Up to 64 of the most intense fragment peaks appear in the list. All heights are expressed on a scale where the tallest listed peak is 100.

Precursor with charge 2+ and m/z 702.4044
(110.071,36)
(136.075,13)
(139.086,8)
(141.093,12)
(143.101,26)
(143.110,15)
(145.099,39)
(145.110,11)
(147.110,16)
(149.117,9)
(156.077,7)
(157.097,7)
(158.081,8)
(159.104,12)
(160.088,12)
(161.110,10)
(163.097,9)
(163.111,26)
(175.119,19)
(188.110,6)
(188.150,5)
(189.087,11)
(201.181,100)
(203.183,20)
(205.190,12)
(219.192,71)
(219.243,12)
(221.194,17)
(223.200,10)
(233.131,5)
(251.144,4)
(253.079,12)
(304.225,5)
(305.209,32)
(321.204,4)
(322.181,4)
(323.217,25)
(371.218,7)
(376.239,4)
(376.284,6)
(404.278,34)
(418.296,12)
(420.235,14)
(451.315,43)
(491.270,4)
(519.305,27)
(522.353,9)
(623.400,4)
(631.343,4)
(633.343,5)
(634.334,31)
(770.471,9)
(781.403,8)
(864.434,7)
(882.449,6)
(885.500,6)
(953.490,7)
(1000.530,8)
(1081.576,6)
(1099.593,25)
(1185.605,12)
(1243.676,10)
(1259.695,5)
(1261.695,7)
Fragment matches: 451.315 y1 +K(+304.21); 522.353 y2 +A; 623.400 y3 +T; 770.471 y4 +F; 885.500 y5 +D; 1000.530 y6 +D; 404.278 b1 +(+304.21)-V; 519.305 b2 +D; 634.334 b3 +D; 781.403 b4 +F; 882.449 b5 +T; 953.490 b6 +A; 864.434 b5-H2O; 376.284 a1
First choice: (+304.21)-VDDFTAK(+304.21), probability 99%
Modified residues: an iTRAQ 8-plex tag on the N-terminus and an iTRAQ 8-plex tag on K7
Formula: C49[13C]14H102N14[15N]2O19
Monoisotopic mass: 1402.7918 Da
Error: +1.8 ppm
Cleavages seen: 6 of 6
Taxon: Penaeus vannamei
Neutral mass: 1402.794 Da
Residues the ladder does not order: none

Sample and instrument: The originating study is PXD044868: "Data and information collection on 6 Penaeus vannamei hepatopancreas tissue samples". Derived from Penaeus vannamei. Hepatopancreas protein extraction, iTRAQ labelling of pooled subgroups (3 per group), LC-MS/MS on a Q Exactive HF. Conditions of this sample: material: hepatopancreas; treatment: white spot syndrome virus infection; time: 12 h post infection. Protease: trypsin. Measured on Q Exactive HF.